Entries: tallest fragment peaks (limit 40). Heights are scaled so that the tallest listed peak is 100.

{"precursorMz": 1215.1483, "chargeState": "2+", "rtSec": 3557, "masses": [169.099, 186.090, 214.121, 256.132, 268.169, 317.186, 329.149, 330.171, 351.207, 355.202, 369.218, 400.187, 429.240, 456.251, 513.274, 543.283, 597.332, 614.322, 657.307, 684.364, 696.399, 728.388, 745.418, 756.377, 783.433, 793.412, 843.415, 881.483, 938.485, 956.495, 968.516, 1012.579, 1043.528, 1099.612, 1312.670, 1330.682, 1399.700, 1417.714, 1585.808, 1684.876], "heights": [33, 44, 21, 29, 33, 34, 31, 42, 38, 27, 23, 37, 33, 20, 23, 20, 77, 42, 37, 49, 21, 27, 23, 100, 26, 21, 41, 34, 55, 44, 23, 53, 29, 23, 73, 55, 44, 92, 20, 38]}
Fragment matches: y3 (317.186) | y7 (745.418) | y10 (1012.579) | y11 (1099.612) | b6 (657.307) | b7 (756.377) | b8 (843.415) | b9 (956.495) | b10 (1043.528) | b13 (1330.682) | b14 (1417.714) | b16 (1585.808) | b16++ (793.412) | b17 (1684.876) | y5-H2O (513.274) | y7-NH3 (728.388) | b9-H2O (938.485) | b13-H2O (1312.670) | b14-H2O (1399.700) | int PA (169.099) | int NA (186.090) | int VN (214.121) | int SPA (256.132) | int PAV (268.169) | int DVN (329.149) | int TLD (330.171) | int VSPA (355.202) | int PAVT (369.218) | int DVNA (400.187) | int VTLD (429.240) | int PAVTLD (597.332)
Top hit: GAYVEHVSISSTVSPAVTLDVNAL 90%
Mods: none
Formula: C107H173N27O37
Theoretical neutral mass: 2428.2486 Da
Matched intensity: 82%
Cleavages seen: 10 of 23
Neutral mass: 2428.282 Da

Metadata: Sample conditions: material: bacterial cells; medium: meat simulation medium; time: exponential growth phase. The protease used was trypsin. Which instrument and fragmentation? Q Exactive HF-X and HCD.